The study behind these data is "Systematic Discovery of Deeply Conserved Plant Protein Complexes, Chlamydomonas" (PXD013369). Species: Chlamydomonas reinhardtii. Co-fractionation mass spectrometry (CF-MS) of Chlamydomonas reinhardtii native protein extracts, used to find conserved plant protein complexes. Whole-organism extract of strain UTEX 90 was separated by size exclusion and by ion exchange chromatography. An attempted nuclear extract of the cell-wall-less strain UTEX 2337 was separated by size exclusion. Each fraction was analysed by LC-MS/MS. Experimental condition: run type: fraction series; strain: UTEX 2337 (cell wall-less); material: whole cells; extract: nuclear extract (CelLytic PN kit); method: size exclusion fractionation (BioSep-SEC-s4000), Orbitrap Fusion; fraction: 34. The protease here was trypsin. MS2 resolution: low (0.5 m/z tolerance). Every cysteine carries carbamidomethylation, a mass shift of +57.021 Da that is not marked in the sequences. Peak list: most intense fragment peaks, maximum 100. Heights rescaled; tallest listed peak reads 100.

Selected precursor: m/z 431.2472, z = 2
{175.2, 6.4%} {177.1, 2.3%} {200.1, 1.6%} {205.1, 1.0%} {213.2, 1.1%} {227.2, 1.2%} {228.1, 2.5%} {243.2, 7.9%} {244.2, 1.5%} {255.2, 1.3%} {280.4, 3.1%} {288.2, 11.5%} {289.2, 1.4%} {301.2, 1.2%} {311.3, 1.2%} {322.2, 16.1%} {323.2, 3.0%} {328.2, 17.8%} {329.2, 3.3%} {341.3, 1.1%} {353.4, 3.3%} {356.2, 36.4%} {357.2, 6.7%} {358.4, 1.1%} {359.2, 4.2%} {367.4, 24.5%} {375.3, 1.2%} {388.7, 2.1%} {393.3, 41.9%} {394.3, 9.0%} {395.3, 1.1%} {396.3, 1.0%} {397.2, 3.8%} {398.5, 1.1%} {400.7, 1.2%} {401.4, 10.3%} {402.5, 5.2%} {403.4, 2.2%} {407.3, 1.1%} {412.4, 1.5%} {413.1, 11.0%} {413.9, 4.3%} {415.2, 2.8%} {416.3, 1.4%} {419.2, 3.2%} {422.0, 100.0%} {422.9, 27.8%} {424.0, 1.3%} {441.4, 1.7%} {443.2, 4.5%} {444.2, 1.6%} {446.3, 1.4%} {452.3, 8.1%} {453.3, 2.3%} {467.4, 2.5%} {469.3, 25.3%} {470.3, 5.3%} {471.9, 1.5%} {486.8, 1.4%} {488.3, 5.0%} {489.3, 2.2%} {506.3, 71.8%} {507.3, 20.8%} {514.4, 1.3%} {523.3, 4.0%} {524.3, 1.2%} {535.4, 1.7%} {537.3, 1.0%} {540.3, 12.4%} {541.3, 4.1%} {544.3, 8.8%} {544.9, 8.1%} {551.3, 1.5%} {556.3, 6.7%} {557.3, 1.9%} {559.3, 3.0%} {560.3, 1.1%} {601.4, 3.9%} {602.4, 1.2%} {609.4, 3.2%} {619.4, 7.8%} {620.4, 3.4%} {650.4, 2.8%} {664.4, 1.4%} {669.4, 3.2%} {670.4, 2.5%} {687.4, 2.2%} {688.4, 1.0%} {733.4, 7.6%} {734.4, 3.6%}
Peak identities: y1 +R = 175.2; y2 +F = 322.2; y3 +A = 393.3; y4 +L = 506.3; y5 +I = 619.4; y6 +N = 733.4; y6++ = 367.4; b3 +GAN = 243.2; b4 +I = 356.2; b5 +L = 469.3; b6 +A = 540.3; b7 +F = 687.4; y4-H2O = 488.3; y5-H2O = 601.4; b5-NH3 = 452.3; b6-NH3 = 523.3; b7-H2O = 669.4; a4 = 328.2; parent-H2O++ = 422.0; b4 iso1 = 357.2; y3 iso1 = 394.3; b5-NH3 iso1 = 453.3; b5 iso1 = 470.3; y4 iso1 = 507.3; b6-NH3 iso1 = 524.3; b6 iso1 = 541.3; y5-H2O iso1 = 602.4; y5 iso1 = 620.4; b7 iso1 = 688.4; y6 iso1 = 734.4
Likeliest peptide: GANILAFR (prob. 99%)
PTMs: none | Calculated mass: 860.4868 Da | Share of listed intensity explained: 71% | Cleavages seen: 6 of 7 | Observed mass: 860.480 Da